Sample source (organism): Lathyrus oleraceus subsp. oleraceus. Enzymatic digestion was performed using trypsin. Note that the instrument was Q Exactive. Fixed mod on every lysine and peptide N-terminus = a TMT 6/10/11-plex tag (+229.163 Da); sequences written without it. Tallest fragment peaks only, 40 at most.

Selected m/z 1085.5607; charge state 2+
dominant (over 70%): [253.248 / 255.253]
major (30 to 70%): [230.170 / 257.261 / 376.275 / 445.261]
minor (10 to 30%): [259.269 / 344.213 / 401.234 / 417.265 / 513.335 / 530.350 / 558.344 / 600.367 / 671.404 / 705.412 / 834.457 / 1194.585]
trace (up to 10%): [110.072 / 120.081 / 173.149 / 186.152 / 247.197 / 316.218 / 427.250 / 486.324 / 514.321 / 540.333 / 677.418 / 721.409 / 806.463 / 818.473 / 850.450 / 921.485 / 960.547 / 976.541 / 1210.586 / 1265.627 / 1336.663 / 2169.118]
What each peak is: -
Proposed peptide: unknown